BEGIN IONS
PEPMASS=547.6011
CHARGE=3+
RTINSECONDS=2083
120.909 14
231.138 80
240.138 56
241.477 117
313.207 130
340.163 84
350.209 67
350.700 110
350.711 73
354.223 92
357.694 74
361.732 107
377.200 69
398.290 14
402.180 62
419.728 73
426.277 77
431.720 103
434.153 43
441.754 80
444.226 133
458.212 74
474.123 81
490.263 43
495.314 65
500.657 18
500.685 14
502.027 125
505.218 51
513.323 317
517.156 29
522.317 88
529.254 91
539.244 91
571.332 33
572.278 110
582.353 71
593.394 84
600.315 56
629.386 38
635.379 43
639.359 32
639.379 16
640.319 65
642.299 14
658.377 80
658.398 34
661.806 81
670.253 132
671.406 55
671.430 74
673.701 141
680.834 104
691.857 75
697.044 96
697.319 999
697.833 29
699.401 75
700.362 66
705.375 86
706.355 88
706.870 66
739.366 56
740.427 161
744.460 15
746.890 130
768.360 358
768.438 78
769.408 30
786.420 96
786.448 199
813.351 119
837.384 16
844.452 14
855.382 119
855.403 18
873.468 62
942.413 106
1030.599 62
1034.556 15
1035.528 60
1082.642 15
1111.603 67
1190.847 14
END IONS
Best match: GRVISWSSAGTC(+57.02)GFR (confidence 0.99)
Mods: carbamidomethylation on C12
Theoretical neutral mass: 1639.7889 Da
Mass error: -4.5 ppm
Share of listed intensity explained: 36%
Cleavages seen: 8 of 14
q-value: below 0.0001
Source protein: Small ribosomal subunit protein uS11c (rps11, P56802)
Location: 48-62
Species: Arabidopsis thaliana
Order not shown by the fragments: G1-V3, G10-T11, C12-R15
Labelled peaks: y4+ (539.244), y6+ (697.319), y7+ (768.360), y8+ (855.382), y9+ (942.413), b3+ (313.207), b4+ (426.277), b5+ (513.323), b6+ (699.401), b6++ (350.209), b7+ (786.420), b8+ (873.468), y8-H2O+ (837.384), b5-H2O+ (495.314), b7-NH3+ (769.408), a4+ (398.290), a6+ (671.406)

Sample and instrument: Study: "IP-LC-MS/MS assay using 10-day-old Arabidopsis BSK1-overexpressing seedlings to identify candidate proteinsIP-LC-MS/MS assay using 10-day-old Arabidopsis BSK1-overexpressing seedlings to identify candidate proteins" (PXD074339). The sample under study is from Arabidopsis thaliana. Experimental condition: material: seedlings; time: 10 days; extract: anti-GFP immunoprecipitation. Proteolysis: trypsin. The instrument in this experiment was timsTOF Pro; ions were fragmented by CID.